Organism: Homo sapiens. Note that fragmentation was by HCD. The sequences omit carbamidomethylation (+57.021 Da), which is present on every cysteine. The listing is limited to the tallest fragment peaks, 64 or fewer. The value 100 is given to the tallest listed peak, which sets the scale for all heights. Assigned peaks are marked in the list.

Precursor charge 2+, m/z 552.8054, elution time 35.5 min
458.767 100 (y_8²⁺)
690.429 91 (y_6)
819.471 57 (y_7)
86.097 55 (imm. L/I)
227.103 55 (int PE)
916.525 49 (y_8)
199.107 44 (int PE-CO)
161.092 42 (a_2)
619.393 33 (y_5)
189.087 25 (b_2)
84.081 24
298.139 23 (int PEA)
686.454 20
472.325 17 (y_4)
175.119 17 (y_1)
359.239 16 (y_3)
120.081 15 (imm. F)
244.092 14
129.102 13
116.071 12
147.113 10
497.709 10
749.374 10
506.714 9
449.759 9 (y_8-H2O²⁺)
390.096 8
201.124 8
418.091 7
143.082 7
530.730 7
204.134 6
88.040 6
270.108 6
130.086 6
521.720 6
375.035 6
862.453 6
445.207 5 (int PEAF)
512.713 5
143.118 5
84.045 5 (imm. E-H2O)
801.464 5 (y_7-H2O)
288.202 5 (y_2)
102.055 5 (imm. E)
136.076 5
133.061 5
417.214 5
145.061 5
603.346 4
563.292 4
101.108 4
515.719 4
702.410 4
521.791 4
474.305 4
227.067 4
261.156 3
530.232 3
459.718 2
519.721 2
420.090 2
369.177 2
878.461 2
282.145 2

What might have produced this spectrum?
TSPEAFLALR
Probability correct: 99%
Also possible: none found

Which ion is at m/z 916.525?
That's y_8 at m/z 916.525, in other words the last 8 residues (PEAFLALR), charge 1+.

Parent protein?
DNA-dependent protein kinase catalytic subunit (PRKDC, P78527), residues 3892 to 3901.

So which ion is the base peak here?
The m/z 458.767 peak is y_8²⁺, meaning the last 8 residues (PEAFLALR), charge 2+.

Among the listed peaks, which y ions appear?
y1, y2, y3, y4, y5, y6, y7 and y8.